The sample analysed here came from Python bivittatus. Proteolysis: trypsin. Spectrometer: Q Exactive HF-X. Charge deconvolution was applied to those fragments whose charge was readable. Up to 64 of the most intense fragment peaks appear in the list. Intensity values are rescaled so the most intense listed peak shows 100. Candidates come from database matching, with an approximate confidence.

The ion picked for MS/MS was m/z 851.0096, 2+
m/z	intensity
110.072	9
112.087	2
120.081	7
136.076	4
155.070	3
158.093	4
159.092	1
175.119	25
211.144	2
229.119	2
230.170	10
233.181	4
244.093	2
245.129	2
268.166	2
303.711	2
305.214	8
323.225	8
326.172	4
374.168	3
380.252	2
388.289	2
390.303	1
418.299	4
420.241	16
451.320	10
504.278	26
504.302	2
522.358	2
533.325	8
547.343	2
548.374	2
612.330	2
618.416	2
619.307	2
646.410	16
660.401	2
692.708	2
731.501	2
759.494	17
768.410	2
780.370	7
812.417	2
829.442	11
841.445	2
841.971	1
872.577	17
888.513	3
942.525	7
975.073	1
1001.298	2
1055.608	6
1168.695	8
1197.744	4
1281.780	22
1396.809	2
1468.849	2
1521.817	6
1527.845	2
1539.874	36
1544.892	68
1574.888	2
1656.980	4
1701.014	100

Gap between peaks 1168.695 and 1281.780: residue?
Subtraction gives 113.085, which matches the residue mass of leucine or isoleucine (L/I) (113.084).

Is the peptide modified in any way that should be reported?
Yep: a TMTpro tag on the N-terminus.

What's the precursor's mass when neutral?
1700.005 Da. Working: subtract the proton mass 1.00728 from the m/z, then multiply by 2.

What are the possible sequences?
* [+304.2071]-DILILPLDLTDR | 0.99

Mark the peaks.
m/z 112.087: immonium R-NH3
m/z 158.093: y1-NH3
m/z 175.119: y1
m/z 305.214: cleaved tag
m/z 326.172: internal PLD
m/z 374.168: y3-NH3
m/z 420.241: b1
m/z 504.278: y4
m/z 533.325: b2
m/z 618.416: a3
m/z 619.307: y5
m/z 646.410: b3
m/z 731.501: a4
m/z 759.494: b4
m/z 812.417: y7-NH3
m/z 829.442: y7
m/z 872.577: b5
m/z 942.525: y8
m/z 1055.608: y9
m/z 1168.695: y10
m/z 1197.744: b8
m/z 1281.780: y11
m/z 1701.014: precursor

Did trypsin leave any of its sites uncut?
Missed sites: 0.